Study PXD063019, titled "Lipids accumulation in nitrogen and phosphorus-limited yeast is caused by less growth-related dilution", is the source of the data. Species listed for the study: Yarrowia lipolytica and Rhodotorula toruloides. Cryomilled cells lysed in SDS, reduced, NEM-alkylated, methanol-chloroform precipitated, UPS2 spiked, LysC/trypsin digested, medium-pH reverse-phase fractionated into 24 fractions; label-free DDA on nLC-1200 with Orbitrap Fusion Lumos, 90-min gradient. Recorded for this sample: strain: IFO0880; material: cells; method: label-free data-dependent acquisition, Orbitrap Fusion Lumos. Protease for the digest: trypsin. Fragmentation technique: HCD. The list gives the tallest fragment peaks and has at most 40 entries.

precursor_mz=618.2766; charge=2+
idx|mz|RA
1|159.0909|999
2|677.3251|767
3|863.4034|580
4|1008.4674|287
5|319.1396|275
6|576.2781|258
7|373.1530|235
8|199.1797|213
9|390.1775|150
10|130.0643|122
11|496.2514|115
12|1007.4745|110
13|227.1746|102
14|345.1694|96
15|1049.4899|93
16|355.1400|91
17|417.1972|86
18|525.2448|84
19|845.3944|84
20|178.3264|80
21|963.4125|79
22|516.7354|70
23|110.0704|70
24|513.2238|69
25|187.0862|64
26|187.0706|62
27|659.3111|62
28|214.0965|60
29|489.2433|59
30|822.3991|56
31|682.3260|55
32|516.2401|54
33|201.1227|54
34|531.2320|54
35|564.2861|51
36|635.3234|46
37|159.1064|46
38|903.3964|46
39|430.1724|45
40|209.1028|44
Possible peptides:
  ADWWTSVAHY (99%)
Mods: none | Calculated monoisotopic mass: 1234.5407 Da | Precursor mass error: -1.7 ppm | Share of listed intensity explained: 66% | Bond coverage: 7 of 9 | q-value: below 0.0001 | Observed mass: 1234.539 Da | Specificity: one end was not made by the enzyme | Stretches of unproven order: A1-D2, H9-Y10
Assignments: 319.1396 (y2); 390.1775 (y3); 489.2433 (y4); 576.2781 (y5); 677.3251 (y6); 863.4034 (y7); 1049.4899 (y8); 525.2448 (y8^2+); 187.0706 (b2); 373.1530 (b3); 659.3111 (y6-18); 845.3944 (y7-18); 516.2401 (y8-18^2+); 355.1400 (b3-18); 209.1028 (internal AH); 110.0704 (immonium H); 159.0909 (immonium W)